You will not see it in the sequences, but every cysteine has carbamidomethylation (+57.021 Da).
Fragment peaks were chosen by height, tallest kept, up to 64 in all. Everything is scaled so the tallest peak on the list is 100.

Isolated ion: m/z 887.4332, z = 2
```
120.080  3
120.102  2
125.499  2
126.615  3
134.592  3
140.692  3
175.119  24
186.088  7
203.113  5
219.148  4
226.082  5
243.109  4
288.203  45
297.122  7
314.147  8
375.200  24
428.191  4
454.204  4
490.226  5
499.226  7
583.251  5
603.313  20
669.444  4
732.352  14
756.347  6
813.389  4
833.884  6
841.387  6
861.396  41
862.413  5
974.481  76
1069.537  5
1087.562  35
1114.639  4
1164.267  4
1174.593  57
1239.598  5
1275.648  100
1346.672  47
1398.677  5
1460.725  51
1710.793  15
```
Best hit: ANQNATSLLEELDAER
Est. probability: 0.99
Modified residues: none
Elemental formula: C72H120N22O30
Precursor error: -1.3 ppm
Bond coverage: 13 of 15
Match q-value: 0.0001
Neutral mass: 1772.852 Da
Identified fragments:
mz,ion
175.119,y1
186.088,b2
243.109,int. NQ
297.122,b3-NH3
314.147,b3
375.200,y3
428.191,b4
490.226,y4
499.226,b5
583.251,b6-NH3
603.313,y5
732.352,y6
861.396,y7
974.481,y8
1087.562,y9
1174.593,y10
1275.648,y11
1346.672,y12
1460.725,y13

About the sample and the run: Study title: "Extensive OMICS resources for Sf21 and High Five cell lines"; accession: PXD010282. Species listed for the study: Spodoptera frugiperda and Trichoplusia ni. The sample: strain: High Five; material: cells; extract: tryptic peptides, high pH reversed-phase prefractionated; method: MaxQuant Andromeda peak list, HCD FTMS. Protein cleavage by trypsin. Charge deconvolution was applied to those fragments whose charge was readable.